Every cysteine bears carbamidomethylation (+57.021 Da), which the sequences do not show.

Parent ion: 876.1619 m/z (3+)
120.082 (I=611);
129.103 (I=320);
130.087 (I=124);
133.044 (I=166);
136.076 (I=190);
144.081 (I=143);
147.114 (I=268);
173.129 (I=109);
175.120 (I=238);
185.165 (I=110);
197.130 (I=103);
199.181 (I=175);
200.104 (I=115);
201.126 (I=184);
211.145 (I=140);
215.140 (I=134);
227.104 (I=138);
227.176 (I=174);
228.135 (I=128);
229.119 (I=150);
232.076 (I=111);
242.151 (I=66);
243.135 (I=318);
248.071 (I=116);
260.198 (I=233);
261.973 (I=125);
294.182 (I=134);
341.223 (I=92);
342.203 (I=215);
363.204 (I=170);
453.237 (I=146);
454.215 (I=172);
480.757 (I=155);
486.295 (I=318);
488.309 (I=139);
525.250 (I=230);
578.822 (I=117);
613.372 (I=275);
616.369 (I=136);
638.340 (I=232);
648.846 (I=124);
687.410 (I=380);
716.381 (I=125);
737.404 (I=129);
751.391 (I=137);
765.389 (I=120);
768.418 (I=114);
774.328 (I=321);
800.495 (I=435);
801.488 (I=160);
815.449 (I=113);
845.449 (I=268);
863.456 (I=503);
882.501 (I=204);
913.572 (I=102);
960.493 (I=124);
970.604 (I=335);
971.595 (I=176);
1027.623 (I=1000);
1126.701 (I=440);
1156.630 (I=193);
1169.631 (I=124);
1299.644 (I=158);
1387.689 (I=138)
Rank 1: LITGTTEFPPVCAIVGGILAQEVIK - 99%
Mods: only the fixed ones; Precursor error: +7.1 ppm; Intensity explained: 67%; Bond coverage: 17 of 24; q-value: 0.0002; Order not shown by the fragments: T3-T5, T6-E7, P10-V11, C12-A13, E22-V23
Annotated peaks: y1 = 147.114, y2 = 260.198, y4 = 488.309, y5 = 616.369, y6 = 687.410, y7 = 800.495, y8 = 913.572, y9 = 970.604, y10 = 1027.623, y11 = 1126.701, y17(2+) = 882.501, b2 = 227.176, b5 = 486.295, b7 = 716.381, b8 = 863.456, b9 = 960.493, b11 = 1156.630, b13 = 1387.689, y1-H2O = 129.103, y1-NH3 = 130.087, b8-H2O = 845.449, a2 = 199.181, int PV = 197.130, int AQ = 200.104, int EV-CO = 201.126, int IT = 215.140, int GGI = 228.135, int EV = 229.119, int CA = 232.076, int PPV = 294.182, int EVI = 342.203, int PPVC = 454.215, int PPVCA = 525.250, int PPVCAI = 638.340, immonium F = 120.082, immonium C(cam) = 133.044

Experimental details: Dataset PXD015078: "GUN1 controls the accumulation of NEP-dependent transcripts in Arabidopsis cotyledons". The material is from Arabidopsis thaliana. Soluble proteins from ground 6 DAS seedlings in HEPES buffer, short SDS-PAGE, in-gel trypsin digestion; nanoLC on a 40 cm C18 column, 60 min gradient, Q Exactive HF DDA (top 30). The sample: strain: Col-0; genotype: wild type; material: seedlings (cotyledons); treatment: none (no lincomycin); time: 6 days after sowing; extract: soluble protein fraction. The digestion used trypsin.